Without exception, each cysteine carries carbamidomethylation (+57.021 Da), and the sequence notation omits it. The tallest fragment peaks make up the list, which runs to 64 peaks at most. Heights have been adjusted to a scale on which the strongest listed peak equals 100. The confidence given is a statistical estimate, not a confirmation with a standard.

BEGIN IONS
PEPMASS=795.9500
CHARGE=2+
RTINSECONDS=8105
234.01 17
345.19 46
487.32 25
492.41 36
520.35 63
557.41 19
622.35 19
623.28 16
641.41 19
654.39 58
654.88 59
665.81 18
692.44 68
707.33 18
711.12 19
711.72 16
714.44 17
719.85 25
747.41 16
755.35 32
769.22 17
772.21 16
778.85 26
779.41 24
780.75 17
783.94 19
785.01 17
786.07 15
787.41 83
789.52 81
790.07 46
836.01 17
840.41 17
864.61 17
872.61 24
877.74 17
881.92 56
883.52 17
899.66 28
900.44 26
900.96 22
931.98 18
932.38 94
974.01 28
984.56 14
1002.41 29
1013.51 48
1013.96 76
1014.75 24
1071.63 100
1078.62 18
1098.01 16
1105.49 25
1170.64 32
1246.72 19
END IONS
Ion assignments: 345.19: y3, 492.41: a5, 520.35: b5, 557.41: y5, 654.39: y12++, 692.44: b7, 711.12: y13++, 787.41: parent-H2O++, 899.66: y8, 1071.63: y10, 1170.64: y11, 1246.72: b12
Candidate sequences:
#1 GIIHVGDNVEIVGIR - high, 99%
Chemical formula: C70H119N21O21 | Explained intensity: 33% | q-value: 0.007 | Residues the ladder does not order: G1-I2, G6-D7, N8-E10, I11-V12, G13-R15

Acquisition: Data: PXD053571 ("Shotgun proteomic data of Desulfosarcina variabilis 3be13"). Taxon: Desulfosarcina variabilis str. Montpellier. Cell pellets lysed in urea/thiourea, reduced, alkylated, trypsin digested in solution; nanoLC 240-min gradient, captive spray, amaZon speed ETD ion trap, positive mode, top 20 MS/MS. Recorded for this sample: strain: 3be13; material: cell pellet. Enzymatic digestion was performed using trypsin. MS used: Bruker Daltonics amaZon series. Fragment masses are of low resolution, good to about 0.5 m/z.